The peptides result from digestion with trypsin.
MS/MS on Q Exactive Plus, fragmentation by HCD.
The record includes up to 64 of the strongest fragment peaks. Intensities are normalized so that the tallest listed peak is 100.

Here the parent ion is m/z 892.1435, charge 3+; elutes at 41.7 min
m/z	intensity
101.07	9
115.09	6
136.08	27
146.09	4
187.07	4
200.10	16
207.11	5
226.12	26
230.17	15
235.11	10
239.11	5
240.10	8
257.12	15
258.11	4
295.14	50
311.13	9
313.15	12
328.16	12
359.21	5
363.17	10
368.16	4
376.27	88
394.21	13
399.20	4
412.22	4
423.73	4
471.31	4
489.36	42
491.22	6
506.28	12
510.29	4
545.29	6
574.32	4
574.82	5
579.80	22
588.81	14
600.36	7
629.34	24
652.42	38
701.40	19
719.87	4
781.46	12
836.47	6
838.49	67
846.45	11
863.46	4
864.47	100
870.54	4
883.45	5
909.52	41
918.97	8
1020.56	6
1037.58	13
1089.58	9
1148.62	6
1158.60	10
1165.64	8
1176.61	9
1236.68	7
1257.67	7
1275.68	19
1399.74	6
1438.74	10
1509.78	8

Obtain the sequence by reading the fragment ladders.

A precursor at m/z 892.1435 with charge 3+ means a neutral mass of 2673.409 Da.

The y series goes from the C-terminus, and its starting value is water plus a proton (19.018):
y1 376.27: +357.25 = K(+229.16)
y2 489.36: +113.09 = L/I
y3 652.42: +163.06 = Y
y4 781.46: +129.04 = E
y5 838.49: +57.03 = G
y6 909.52: +71.03 = A
y7 1037.58: +128.06 = Q
y8 1165.64: +128.06 = Q
y9 1236.68: +71.04 = A
y10 1399.74: +163.06 = Y
Whole peptide (MH+) minus the last y ion: 1274.68 = residues left unassigned

Take a proton (1.007) as the start and read the b series from the N-terminus:
b2 471.31: +470.30 = maybe L/I + Q, after taking off the terminal +229.16; order not shown
b3 600.36: +129.05 = E
b4 701.40: +101.04 = T
b5 864.47: +163.07 = Y
b7 1089.58: +225.11 = maybe P + Q; order not shown
b8 1176.61: +87.03 = S
b9 1275.68: +99.07 = V
b10 1438.74: +163.06 = Y
b11 1509.78: +71.04 = A

Reading, N- to C-terminus: <470.30>ETY<225.11>SVYAQQAGEYLK[TMT6plex] (unresolved stretches are given as masses). L = Leu or Ile.

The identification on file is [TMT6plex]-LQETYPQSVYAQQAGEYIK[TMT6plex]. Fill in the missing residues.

Gap 470.30 -> [TMT6plex]-LQ (470.306)
Gap 225.11 -> PQ (225.111)
Whole peptide: calculated 2673.406 Da, measured 2673.409.

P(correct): 0.99
Peak identities: 101.07 imm. Q, 136.08 imm. Y, 187.07 int(GE), 200.10 int(AQ), 207.11 int(YA-CO), 226.12 int(PQ), 230.17 whole tag, 235.11 int(YA), 240.10 int(QE-H2O), 257.12 int(QQ), 258.11 int(QE), 295.14 int(PQS-H2O), 313.15 int(PQS), 328.16 int(AQQ), 363.17 int(YAQ), 376.27 y1, 399.20 int(AQQA), 412.22 int(PQSV), 471.31 b2, 489.36 y2, 491.22 int(YAQQ), 510.29 y7-H2O(2+), 574.32 y8-H2O(2+), 574.82 y8-NH3(2+), 600.36 b3, 652.42 y3, 701.40 b4, 781.46 y4, 836.47 a5, 838.49 y5, 846.45 b5-H2O, 864.47 b5, 909.52 y6, 1020.56 y7-NH3, 1037.58 y7, 1089.58 b7, 1148.62 y8-NH3, 1158.60 b8-H2O, 1165.64 y8, 1176.61 b8, 1236.68 y9, 1257.67 b9-H2O, 1275.68 b9, 1399.74 y10, 1438.74 b10, 1509.78 b11